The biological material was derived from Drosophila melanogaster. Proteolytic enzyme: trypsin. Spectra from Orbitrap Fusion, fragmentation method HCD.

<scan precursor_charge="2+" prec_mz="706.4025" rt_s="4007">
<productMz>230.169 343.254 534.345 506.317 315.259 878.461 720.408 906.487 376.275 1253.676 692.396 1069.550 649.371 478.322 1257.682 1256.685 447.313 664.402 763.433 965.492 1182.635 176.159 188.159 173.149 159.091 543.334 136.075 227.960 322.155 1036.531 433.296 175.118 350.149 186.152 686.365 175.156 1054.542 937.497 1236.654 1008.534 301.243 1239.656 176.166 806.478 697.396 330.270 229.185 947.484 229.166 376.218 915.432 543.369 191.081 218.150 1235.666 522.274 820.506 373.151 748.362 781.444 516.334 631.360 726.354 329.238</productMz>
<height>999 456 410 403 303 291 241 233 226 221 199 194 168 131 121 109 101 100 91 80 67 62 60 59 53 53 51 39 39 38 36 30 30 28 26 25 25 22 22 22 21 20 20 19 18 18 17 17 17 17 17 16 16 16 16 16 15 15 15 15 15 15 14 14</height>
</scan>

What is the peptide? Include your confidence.
(+229.16)-LYWADSAK(+229.16)
P(correct): 0.99
Could also be: none

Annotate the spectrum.
tag ion 230.17, b1 343.25, y3 534.35, b2 506.32, a1 315.26, b5 878.46, y5 720.41, y6 906.49, y1 376.28, b3 692.40, y7 1069.55, y4 649.37, a2 478.32, y2 447.31, a3 664.40, b4 763.43, b6 965.49, imm. W 159.09, imm. Y 136.08, int YW-CO 322.16, b7 1036.53, int YW 350.15, a6 937.50, a7 1008.53, precursor-H2O++ 697.40, b6-H2O 947.48, int WAD 373.15, y3-H2O 516.33, y4-H2O 631.36

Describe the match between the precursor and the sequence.
The mass error is -0.6 ppm, as the calculated m/z is 706.4029.

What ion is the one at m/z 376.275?
Peak m/z 376.275 -> y1: the last residue (K), charge 1+.

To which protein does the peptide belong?
Nidogen (Ndg, A1Z877), residues 1129 to 1136.

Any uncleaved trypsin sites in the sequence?
No site was missed.